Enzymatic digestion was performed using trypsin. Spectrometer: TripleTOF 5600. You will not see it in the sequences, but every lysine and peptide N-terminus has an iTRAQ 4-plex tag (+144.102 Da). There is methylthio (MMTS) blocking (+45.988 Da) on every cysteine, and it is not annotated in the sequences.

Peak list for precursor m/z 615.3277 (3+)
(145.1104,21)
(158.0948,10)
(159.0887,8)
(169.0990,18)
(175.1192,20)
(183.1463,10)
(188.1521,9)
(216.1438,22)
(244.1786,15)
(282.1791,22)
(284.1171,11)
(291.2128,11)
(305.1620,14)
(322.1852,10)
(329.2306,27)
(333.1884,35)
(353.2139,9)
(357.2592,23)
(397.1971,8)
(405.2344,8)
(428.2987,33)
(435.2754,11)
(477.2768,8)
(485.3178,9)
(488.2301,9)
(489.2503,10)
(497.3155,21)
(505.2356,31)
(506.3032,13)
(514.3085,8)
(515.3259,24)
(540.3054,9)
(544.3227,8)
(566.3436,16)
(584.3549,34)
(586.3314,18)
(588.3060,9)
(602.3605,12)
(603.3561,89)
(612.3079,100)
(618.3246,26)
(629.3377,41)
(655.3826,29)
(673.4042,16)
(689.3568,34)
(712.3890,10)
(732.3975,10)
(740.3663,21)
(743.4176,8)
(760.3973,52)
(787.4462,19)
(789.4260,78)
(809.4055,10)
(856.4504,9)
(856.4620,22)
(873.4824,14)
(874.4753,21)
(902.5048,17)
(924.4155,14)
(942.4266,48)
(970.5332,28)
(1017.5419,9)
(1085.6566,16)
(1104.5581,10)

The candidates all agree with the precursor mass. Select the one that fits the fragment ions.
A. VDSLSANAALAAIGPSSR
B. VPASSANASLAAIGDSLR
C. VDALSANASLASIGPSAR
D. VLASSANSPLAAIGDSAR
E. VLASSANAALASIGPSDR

D - VLASSANSPLAAIGDSAR.

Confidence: 0.99
Peak labels: tag ion at 145.1104, y1-NH3 at 158.0948, y1 at 175.1192, b1 at 244.1786, internal-PLA at 282.1791, y3 at 333.1884, b2 at 357.2592, b3 at 428.2987, b4-H2O at 497.3155, y5 at 505.2356, b4 at 515.3259, b5-H2O at 584.3549, b5 at 602.3605, y6 at 618.3246, b6-H2O at 655.3826, b6 at 673.4042, y7 at 689.3568, y8 at 760.3973, b7 at 787.4462, y9-NH3 at 856.4504, b8-H2O at 856.4620, y9 at 873.4824, b8 at 874.4753, y10 at 970.5332